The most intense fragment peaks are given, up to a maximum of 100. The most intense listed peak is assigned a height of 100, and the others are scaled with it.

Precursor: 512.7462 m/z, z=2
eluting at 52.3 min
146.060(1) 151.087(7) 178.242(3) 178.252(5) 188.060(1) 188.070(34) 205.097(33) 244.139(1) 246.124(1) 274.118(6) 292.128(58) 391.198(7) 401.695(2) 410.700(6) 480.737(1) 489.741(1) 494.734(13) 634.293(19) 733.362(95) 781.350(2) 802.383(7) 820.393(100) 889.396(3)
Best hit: RSFGGEVSW - 98%
Mods: none | Molecular formula: C46H65N13O14 | Error: +0.4 ppm | Bond coverage: 4 of 8 | Organism: Homo sapiens | Order not fixed by the main ion series: R1-S2, F3-E6
Peak identities: b_8 at 820.39, b_7 at 733.36, y_2 at 292.13, y_1 at 205.10, b_6 at 634.29, y_3 at 391.20, b_8-H2O at 802.38, y_2-H2O at 274.12, b_8(2+) at 410.70, y_7 at 781.35, b_8-H2O(2+) at 401.70, b_2 at 244.14

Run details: Origin (species): Homo sapiens. Sample details: material: CD34-enriched hematopoietic progenitor cells from mobilized blood; clinical group: benign (no hematological malignancy); extract: HLA class I peptides (W6/32 immunoaffinity); method: nano-LC-MS/MS, Orbitrap Fusion Lumos, CID, positive. The experiment did not involve protease digestion of the sample. MS/MS fragmentation: CID.